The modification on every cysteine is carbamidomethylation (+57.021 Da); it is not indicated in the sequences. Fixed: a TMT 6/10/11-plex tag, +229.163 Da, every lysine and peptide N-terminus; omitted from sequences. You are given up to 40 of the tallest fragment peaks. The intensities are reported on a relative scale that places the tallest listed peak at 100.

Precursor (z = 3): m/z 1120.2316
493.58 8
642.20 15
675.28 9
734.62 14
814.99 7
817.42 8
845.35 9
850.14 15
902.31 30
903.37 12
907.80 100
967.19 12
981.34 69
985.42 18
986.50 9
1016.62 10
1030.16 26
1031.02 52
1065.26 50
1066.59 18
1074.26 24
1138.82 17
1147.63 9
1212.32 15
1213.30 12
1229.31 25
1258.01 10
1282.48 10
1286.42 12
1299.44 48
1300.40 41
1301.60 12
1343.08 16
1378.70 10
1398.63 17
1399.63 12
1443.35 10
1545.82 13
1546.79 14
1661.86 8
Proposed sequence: EKTPAPAEGQCADFVSFYGGLAETAQR - 0.99
Molecular formula: C142[13C]8H230N36[15N]2O47S
Calculated mass: 3357.6705 Da
Explained intensity: 84%
Backbone bonds with an ion: 14 of 26
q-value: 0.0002
Stretches of unproven order: E1-T3, P4-A5, P6-E8, G9-Q10, C11-A12, A22-R27
What each peak is:
mz,ion
493.58,b5 2+
642.20,b8 2+
675.28,y6
734.62,b10 2+
817.42,b3
845.35,y8
850.14,b12 2+
902.31,y9
903.37,y9 13C
907.80,b13 2+
981.34,b14 2+
985.42,b5
986.50,b5 13C
1031.02,b15 2+
1065.26,y10
1074.26,b16 2+
1147.63,b17 2+
1212.32,y11
1213.30,y11 13C
1229.31,b18 2+
1258.01,b19 2+
1282.48,b8 or y12-NH3
1286.42,b20 2+
1299.44,y12
1300.40,y12 13C
1343.08,b21 2+
1398.63,y13
1399.63,y13 13C
1545.82,y14
1546.79,y14 13C

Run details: The sample was obtained from Homo sapiens. Experimental condition: run type: fraction series; material: hiPSC-derived pancreatic endocrine cells and adult pancreatic islets (mixed in TMT pool); extract: basic pH reversed-phase peptide fraction. The proteins were cleaved with trypsin. Spectra were recorded on Orbitrap Fusion using CID fragmentation. The fragment scans are low resolution (about ±0.5 m/z).